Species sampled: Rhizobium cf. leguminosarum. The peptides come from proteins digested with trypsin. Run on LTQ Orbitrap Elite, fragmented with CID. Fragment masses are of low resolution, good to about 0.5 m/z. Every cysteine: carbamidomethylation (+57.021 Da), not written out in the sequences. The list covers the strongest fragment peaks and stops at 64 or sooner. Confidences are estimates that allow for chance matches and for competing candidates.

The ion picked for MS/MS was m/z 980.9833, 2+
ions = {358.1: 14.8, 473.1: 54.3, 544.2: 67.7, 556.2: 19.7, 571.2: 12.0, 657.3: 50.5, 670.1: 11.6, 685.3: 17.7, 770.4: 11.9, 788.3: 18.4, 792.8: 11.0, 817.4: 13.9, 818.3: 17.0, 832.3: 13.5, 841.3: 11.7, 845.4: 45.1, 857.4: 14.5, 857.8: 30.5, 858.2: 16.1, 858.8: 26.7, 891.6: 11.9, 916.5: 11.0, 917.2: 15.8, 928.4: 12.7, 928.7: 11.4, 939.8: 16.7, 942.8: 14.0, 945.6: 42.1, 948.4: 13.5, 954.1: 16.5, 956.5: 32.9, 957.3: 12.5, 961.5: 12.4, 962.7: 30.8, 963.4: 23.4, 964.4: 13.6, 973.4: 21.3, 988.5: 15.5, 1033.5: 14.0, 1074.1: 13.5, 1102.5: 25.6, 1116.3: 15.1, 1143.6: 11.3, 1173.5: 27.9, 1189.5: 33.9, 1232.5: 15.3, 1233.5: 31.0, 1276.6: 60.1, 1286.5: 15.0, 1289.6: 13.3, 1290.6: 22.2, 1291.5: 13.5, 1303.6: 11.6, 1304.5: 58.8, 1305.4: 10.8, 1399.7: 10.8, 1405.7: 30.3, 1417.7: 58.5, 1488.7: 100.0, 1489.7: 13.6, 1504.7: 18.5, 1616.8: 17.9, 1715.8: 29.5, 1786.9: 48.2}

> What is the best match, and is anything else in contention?
* DLEVVESSEQGMLAQVAR	99%

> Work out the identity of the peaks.
1488.7 [b14+] | 544.2 [y5+] | 1276.6 [y12+] | 1304.5 [b12+] | 1417.7 [b13+] | 473.1 [y4+] | 657.3 [y6+] | 1786.9 [b17+] | 845.4 [y8+] | 1189.5 [y11+] | 1405.7 [y13+] | 1715.8 [b16+] | 1173.5 [b11+] | 1102.5 [y10+] | 973.4 [y9+] | 556.2 [b5+] | 1504.7 [y14+] | 788.3 [y7+] | 1616.8 [b15+] | 685.3 [b6+] | 988.5 [b9+] | 1116.3 [b10+] | 1286.5 [b12-H2O+] | 358.1 [b3+] | 1489.7 [b14+ 13C] | 770.4 [y7-H2O+] | 841.3 [b8-H2O+] | 1305.4 [b12+ 13C] | 1399.7 [b13-H2O+]

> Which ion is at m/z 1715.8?
m/z 1715.8 is due to b16+, that is, the first 16 residues (DLEVVESSEQGMLAQV), charge 1+.

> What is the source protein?
Glycine/betaine ABC transporter substrate-binding protein (A4U53_02535, A0A179BQW5, Rhizobium leguminosarum), residues 174 to 191; number of other genes with the same peptide: 12.

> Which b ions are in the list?
b3, b5, b6, b9, b10, b11, b12, b13, b14, b15, b16 and b17.